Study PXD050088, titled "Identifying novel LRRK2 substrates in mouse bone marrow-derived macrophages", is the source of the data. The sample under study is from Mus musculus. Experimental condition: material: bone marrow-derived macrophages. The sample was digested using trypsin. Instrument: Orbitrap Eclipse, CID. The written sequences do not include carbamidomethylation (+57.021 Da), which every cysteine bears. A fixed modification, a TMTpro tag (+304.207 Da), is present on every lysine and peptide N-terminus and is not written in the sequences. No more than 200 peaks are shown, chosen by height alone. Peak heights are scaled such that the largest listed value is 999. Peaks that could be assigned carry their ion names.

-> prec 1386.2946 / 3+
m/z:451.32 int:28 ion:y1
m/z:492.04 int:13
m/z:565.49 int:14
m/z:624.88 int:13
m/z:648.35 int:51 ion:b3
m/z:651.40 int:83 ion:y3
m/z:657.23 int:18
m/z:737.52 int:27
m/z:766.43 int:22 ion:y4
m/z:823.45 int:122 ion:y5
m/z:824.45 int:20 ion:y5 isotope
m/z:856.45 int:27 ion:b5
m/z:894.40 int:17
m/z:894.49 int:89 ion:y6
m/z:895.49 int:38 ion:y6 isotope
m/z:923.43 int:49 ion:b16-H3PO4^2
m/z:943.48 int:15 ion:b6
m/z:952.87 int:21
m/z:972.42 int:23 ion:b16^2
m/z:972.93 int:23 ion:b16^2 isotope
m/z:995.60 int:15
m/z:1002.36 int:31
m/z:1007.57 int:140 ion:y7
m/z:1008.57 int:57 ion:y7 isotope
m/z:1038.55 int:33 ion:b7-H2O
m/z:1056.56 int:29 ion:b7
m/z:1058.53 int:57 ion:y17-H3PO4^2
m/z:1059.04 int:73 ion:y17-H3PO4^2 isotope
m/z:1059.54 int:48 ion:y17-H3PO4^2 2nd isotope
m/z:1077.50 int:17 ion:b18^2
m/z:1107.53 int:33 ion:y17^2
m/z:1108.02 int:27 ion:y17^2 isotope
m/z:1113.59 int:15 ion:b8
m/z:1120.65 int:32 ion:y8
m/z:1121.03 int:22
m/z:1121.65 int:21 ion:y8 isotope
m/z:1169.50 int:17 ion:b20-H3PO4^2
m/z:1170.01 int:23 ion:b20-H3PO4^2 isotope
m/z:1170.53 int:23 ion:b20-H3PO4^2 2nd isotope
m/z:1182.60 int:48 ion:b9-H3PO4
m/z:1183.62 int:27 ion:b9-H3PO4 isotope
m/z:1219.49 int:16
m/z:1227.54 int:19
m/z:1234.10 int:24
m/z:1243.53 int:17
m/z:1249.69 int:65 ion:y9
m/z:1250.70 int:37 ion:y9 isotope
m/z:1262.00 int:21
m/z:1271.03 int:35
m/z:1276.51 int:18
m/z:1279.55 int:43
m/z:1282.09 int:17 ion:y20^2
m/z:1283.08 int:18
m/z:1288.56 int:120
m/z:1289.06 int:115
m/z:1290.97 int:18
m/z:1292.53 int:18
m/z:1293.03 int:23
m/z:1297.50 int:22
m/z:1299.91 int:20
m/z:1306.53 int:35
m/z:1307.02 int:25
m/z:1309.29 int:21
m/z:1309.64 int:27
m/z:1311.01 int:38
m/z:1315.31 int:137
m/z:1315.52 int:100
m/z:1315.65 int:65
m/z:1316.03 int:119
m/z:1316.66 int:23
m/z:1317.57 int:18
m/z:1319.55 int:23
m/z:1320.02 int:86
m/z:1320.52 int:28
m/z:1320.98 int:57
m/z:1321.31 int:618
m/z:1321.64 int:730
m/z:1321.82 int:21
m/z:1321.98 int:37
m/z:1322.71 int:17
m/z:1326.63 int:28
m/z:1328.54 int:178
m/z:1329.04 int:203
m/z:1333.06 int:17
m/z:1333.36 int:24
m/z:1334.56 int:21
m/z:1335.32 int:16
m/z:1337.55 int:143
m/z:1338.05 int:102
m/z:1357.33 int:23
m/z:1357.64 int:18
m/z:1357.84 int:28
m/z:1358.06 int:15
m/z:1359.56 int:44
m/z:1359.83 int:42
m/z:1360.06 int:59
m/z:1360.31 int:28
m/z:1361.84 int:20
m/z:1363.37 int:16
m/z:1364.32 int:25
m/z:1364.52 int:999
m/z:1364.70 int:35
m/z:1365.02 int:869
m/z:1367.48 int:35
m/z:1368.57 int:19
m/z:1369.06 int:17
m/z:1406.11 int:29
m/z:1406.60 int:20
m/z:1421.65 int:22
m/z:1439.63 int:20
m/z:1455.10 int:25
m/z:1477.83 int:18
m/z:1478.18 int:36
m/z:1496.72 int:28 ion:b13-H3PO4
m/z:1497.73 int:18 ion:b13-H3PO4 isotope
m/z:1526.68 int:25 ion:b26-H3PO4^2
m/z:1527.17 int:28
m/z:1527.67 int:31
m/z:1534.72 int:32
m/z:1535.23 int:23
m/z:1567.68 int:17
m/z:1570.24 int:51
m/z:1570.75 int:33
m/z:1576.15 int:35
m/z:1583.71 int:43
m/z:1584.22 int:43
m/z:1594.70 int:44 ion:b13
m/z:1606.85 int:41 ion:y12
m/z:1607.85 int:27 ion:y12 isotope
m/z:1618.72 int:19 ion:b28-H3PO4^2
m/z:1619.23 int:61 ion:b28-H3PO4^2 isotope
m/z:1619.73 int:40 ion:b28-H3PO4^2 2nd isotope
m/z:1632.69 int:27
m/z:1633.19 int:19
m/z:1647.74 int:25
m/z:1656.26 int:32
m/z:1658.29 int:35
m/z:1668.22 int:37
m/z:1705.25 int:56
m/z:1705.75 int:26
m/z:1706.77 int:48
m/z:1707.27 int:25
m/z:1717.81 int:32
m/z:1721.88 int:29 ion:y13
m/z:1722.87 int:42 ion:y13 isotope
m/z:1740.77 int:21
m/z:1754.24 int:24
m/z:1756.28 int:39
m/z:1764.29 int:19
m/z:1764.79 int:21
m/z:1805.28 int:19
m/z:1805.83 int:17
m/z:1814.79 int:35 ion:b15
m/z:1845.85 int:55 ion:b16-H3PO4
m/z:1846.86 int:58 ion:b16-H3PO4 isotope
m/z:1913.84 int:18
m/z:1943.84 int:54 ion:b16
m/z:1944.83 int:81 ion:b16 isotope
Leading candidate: LDDAHSLGS[Phospho]GAGEGYEPIS[Phospho]DDELDEILAGDAEK
Confidence in the match: fairly high
Other possibilities: LDDAHS[Phospho]LGSGAGEGYEPIS[Phospho]DDELDEILAGDAEK (very low)
Localization is not certain.
Chemical formula: C158[13C]14H270N38[15N]4O72P2
Precursor mass error: +0.9 ppm
Protein: Zinc finger CCCH domain-containing protein 13 (Zc3h13, E9Q784)
Location: 1508-1540
Residues whose order the peaks leave open: L1-D3, A4-H5, S9-E13, G14-Y15, P17-I18, S19-D20, E22-D24, A31-E32